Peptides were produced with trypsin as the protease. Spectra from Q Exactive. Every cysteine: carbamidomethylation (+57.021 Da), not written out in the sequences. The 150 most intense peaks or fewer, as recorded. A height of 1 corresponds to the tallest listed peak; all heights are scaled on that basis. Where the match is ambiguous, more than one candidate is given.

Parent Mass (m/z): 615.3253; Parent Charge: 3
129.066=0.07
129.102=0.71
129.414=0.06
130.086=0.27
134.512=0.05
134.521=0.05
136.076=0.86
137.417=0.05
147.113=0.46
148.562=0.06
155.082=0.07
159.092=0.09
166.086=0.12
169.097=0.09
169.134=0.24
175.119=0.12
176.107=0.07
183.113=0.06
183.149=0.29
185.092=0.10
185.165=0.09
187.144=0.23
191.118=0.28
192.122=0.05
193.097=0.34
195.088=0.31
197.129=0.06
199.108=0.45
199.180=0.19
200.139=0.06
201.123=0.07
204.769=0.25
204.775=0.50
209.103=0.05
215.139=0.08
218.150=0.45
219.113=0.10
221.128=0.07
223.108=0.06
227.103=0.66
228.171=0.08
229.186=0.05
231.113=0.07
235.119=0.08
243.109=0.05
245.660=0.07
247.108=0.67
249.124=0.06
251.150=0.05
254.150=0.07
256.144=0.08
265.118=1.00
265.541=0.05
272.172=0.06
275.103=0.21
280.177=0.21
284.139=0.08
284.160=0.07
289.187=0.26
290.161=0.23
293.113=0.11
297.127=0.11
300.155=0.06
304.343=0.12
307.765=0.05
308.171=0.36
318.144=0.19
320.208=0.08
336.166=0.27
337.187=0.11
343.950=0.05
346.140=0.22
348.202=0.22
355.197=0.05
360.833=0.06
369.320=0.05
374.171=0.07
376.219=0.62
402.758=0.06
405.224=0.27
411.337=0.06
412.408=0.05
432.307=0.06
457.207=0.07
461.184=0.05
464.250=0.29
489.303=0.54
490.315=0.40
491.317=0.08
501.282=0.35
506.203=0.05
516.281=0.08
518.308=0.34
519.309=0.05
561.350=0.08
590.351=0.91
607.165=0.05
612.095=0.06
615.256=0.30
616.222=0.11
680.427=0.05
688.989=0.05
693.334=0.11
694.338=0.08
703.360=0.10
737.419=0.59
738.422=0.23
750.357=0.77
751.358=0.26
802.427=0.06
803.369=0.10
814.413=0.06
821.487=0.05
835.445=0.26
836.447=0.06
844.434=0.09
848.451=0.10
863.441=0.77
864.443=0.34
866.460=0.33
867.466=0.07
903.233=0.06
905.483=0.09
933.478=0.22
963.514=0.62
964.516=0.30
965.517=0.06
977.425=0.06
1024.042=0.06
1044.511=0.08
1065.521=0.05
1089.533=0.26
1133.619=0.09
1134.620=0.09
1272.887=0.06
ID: EYAPIHGLPEFTLSAAK (prob. 99%)
Mods: none; Precursor error: +1.3 ppm; Backbone bonds with an ion: 11 of 16; Measured neutral mass: 1842.954 Da; Stretches of unproven order: E1-Y2, A3-H6, G7-L8
Fragment assignments: y1-H2O (129.102); y1-NH3 (130.086); imm Y (136.076); y1 (147.113); int(AP) (169.097); int(TL-CO) (187.144); int(HG) (195.088); int(TL-H2O) (197.129); int(PE-CO) (199.108); y2-H2O (200.139); y2-NH3 (201.123); int(TL) (215.139); y2 (218.150); int(FT-CO) (221.128); int(PE) (227.103); int(FT-H2O) (231.113); int(FT) (249.124); int(IH) (251.150); a2 (265.118); b2-H2O (275.103); y3 (289.187); b2 (293.113); int(IHG) (308.171); b3-H2O (346.140); int(PIH) (348.202); int(PEF) (374.171); y4 (376.219); int(PIHG) (405.224); y5 (489.303); int(PIHGL) (518.308); int(PIHGL) isotope (519.309); y6 (590.351); b6-H2O (693.334); b6-H2O isotope (694.338); y7 (737.419); y7 isotope (738.422); b7-H2O (750.357); b7-H2O isotope (751.358); y8-H2O (848.451); b8-H2O (863.441); b8-H2O isotope (864.443); y8 (866.460); y8 isotope (867.466); y9 (963.514); y9 isotope (964.516); y9 2nd isotope (965.517); b10-H2O (1089.533); y11 (1133.619); y11 isotope (1134.620)